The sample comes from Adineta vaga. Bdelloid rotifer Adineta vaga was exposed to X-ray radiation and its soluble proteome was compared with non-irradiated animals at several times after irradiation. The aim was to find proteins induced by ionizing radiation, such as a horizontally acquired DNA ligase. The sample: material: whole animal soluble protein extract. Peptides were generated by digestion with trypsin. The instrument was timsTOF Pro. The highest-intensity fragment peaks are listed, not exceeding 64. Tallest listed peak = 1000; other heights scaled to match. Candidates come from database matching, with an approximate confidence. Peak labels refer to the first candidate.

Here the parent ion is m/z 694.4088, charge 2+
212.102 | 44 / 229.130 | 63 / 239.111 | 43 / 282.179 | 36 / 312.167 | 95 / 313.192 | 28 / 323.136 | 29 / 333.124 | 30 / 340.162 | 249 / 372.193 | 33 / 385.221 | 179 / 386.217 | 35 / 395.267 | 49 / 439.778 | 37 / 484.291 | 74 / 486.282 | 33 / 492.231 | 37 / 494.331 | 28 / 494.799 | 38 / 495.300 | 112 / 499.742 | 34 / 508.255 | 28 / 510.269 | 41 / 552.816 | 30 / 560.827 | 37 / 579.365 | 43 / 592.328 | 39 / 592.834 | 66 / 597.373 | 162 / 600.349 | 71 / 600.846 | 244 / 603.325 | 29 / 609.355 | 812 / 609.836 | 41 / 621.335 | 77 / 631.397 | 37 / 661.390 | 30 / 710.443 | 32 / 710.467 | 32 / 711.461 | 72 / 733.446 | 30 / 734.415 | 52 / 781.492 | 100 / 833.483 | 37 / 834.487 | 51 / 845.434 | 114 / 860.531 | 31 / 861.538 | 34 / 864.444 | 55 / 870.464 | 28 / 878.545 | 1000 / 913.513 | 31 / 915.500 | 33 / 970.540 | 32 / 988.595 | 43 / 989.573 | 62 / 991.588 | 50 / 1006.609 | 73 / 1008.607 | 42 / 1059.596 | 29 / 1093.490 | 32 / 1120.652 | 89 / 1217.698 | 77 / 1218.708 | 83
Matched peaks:
mz,ion
212.10,internal PN
340.16,internal PNQ
385.22,y_3
395.27,internal PAIL
439.78,y_8(2+)
484.29,y_4
494.33,internal PAILV
494.80,y_9-18(2+)
495.30,y_9-17(2+)
508.26,internal PNQPA
510.27,b_5
560.83,y_10(2+)
579.37,y_5-18
597.37,y_5
600.35,y_11-18(2+)
600.85,y_11-17(2+)
609.36,y_11(2+)
621.34,internal PNQPAI
631.40,internal PAILVH
710.47,y_6
781.49,y_7
860.53,y_8-18
878.55,y_8
988.60,y_9-18
989.57,y_9-17
1006.61,y_9
1120.65,y_10
1217.70,y_11
1218.71,y_11 13C
Interpretation: AVPNQPAILVHTK, confident
Modified residues: none
Elemental formula: C63H106N18O17
Theoretical neutral mass: 1386.7983 Da
Precursor mass error: +3.4 ppm
Specificity: one end was not made by the enzyme
Order taken from the database: A1-V2, H11-K13